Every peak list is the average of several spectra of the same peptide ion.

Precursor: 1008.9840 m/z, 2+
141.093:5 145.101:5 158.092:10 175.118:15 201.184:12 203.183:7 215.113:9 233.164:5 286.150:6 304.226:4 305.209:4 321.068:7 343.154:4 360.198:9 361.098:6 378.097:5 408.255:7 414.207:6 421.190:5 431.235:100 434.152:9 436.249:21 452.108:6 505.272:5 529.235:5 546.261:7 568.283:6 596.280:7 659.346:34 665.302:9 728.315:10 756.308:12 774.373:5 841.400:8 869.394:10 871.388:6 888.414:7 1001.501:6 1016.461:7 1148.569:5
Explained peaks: 175.118: y1 | 360.198: y4 | 431.235: y5 | 546.261: y6 | 659.346: y7 | 774.373: y8 | 888.414: y9 | 1001.501: y10 | 1148.569: y11 | 436.249: b1 | 596.280: b2 | 756.308: b3 | 869.394: b4 | 1016.461: b5 | 158.092: y1-NH3 | 215.113: y2-NH3 | 286.150: y3-NH3 | 414.207: y5-NH3 | 529.235: y6-NH3 | 871.388: y9-NH3 | 408.255: a1 | 568.283: a2 | 728.315: a3 | 841.400: a4 | 321.068: int. C[Carbamidomethyl]C[Carbamidomethyl] | 421.190: int. C[Carbamidomethyl]LF | 434.152: int. C[Carbamidomethyl]C[Carbamidomethyl]L | 305.209: cleaved tag
Shortlist:
1. [iTRAQ8plex]-MC[Carbamidomethyl]C[Carbamidomethyl]LFINDLDAGAGR [0.99]
Modified residues: an iTRAQ 8-plex tag on the N-terminus, carbamidomethylation on C2 and carbamidomethylation on C3 | Calculated mass: 2015.9534 Da | Backbone bonds with an ion: 12 of 14 | Organism: Arabidopsis thaliana

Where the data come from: The sample derives from Arabidopsis thaliana. Fragmentation type: HCD.